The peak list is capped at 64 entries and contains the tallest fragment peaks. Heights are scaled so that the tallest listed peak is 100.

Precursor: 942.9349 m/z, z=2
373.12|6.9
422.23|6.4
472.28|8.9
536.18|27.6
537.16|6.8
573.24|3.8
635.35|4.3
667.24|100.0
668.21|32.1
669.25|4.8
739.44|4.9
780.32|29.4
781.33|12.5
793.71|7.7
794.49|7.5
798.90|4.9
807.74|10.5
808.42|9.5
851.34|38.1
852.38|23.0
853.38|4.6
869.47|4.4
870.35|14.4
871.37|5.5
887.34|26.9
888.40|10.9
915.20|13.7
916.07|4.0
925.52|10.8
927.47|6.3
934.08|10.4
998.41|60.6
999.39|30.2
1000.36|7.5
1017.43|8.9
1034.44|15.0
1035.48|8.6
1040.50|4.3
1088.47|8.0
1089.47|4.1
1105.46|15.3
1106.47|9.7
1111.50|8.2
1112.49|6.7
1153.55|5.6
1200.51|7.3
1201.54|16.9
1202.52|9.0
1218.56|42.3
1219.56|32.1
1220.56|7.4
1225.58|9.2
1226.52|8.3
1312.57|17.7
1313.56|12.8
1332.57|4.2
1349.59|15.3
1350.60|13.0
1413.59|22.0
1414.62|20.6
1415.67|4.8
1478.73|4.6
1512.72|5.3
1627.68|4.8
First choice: AWDVTSNIFAIMNC[Carbamidomethyl]DK
Certainty: high
PTMs: carbamidomethylation on C14
Monoisotopic mass: 1883.8546 Da
Bonds covered: 12 of 15
Stretches of unproven order: A1-W2, C14-K16
Ions assigned: 422.23: y3 +C[Carbamidomethyl]DK; 536.18: y4 +N; 667.24: y5 +M; 780.32: y6 +I; 851.34: y7 +A; 998.41: y8 +F; 1111.50: y9 +I; 1225.58: y10 +N; 1312.57: y11 +S; 1413.59: y12 +T; 1512.72: y13 +V; 1627.68: y14 +D; 373.12: b3 +AWD; 472.28: b4 +V; 573.24: b5 +T; 887.34: b8 +SNI; 1034.44: b9 +F; 1105.46: b10 +A; 1218.56: b11 +I; 1349.59: b12 +M; 869.47: b8-H2O; 870.35: b8-NH3; 1017.43: b9-NH3; 1088.47: b10-NH3; 1200.51: b11-H2O; 1201.54: b11-NH3; 1332.57: b12-NH3; 934.08: precursor-H2O 2+; 537.16: y4 M+1; 668.21: y5 M+1; 781.33: y6 M+1; 852.38: y7 M+1; 871.37: b8-NH3 M+1; 888.40: b8 M+1; 999.39: y8 M+1; 1035.48: b9 M+1; 1089.47: b10-NH3 M+1; 1106.47: b10 M+1; 1112.49: y9 M+1; 1202.52: b11-NH3 M+1; 1219.56: b11 M+1; 1226.52: y10 M+1; 1313.56: y11 M+1; 1350.60: b12 M+1; 1414.62: y12 M+1

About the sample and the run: Sample conditions: run type: standard; material: synthetic tryptic peptide pool. Instrument and fragmentation method: Orbitrap Fusion ETD, CID. Expect fragment mass errors of up to 0.5 m/z. No biological sample was used; the peptides were synthesised.